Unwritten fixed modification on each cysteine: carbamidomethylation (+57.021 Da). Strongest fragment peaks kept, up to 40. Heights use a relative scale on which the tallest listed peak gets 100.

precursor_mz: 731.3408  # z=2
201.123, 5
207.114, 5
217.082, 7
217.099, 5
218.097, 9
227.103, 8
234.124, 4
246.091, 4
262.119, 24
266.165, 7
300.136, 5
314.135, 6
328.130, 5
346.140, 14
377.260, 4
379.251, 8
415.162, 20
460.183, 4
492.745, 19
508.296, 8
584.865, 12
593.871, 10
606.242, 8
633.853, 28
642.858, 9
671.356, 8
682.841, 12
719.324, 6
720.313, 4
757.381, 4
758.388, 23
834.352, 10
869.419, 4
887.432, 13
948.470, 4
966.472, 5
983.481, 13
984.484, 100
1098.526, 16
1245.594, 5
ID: ESFNPESYELDK(+4.03)
Confidence: 99%
Alternatives: none
Molecular formula: C64H88[2H]4N14O25
Monoisotopic mass: 1460.6609 Da
Precursor mass error: +4.2 ppm
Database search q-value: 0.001
From protein: Selenide, water dikinase 1 (SEPHS1, P49903)
Order taken from the database: E1-S2, D11-K12
Ions assigned: 266.17 y2, 379.25 y3, 508.30 y4, 671.36 y5, 758.39 y6, 887.43 y7, 984.48 y8, 492.75 y8^2+, 1098.53 y9, 1245.59 y10, 217.08 b2, 869.42 y7-H2O, 966.47 y8-H2O, 346.14 b3-H2O, 460.18 b4-H2O, 227.10 PE internal, 234.12 FN-CO internal, 262.12 FN internal, 314.14 PES internal, 606.24 PESYE internal, 719.32 PESYEL internal

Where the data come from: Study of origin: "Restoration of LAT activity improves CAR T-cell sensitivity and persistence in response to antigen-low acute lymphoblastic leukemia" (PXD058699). The sample is from Homo sapiens. Experimental condition: strain: Jurkat (CD22BBz CAR clone) co-incubated with NALM6; material: cells; time: 15 min co-incubation; extract: phosphopeptides (TiO2 and Fe-NTA enrichment); fraction: high pH fraction 11. Protein digestion was performed with trypsin. Acquisition details: instrument Q Exactive HF-X, fragmentation HCD.